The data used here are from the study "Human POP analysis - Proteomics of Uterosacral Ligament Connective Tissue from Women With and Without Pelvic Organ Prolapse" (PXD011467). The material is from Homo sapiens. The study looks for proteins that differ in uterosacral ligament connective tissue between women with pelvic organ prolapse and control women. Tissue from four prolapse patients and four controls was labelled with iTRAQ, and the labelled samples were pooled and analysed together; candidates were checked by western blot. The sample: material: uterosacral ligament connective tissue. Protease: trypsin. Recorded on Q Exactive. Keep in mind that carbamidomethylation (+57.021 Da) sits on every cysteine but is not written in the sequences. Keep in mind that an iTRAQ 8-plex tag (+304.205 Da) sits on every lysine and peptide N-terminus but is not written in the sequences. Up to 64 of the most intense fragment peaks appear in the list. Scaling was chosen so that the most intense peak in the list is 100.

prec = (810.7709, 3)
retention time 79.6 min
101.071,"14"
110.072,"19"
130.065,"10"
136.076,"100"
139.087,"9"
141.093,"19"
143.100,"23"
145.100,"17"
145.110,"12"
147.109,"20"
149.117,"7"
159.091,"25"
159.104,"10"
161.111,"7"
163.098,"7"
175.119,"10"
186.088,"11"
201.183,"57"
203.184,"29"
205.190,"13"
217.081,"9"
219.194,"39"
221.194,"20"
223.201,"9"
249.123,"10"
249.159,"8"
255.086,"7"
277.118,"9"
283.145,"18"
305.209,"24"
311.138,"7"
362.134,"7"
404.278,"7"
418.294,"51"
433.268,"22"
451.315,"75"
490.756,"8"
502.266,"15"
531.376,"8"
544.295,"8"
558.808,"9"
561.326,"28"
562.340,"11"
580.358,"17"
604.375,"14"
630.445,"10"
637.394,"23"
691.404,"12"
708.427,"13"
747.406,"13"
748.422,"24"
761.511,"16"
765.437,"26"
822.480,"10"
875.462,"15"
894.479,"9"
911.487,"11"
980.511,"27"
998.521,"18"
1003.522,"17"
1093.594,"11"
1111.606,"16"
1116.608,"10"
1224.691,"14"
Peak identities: {"451.32": "y1+", "637.39": "y2+", "708.43": "y3+", "822.48": "y4+", "433.27": "b1+", "561.33": "b2+", "747.41": "b3+", "875.46": "b4+", "1003.52": "b5+", "1116.61": "b6+", "691.40": "y3-NH3+", "544.30": "b2-NH3+", "101.07": "imm(Q)", "136.08": "imm(Y)", "159.09": "imm(W)", "305.21": "tag ion"}
Sequence: QQWQQLYDTLNAWK (high, 99%)
Mods: only the fixed ones
Chemical formula: C98[13C]14H168N28[15N]2O30
Bonds covered: 10 of 13
Protein: Eukaryotic translation initiation factor 3 subunit M (EIF3M, Q7L2H7)
Protein positions: 345-358
Taxon: Homo sapiens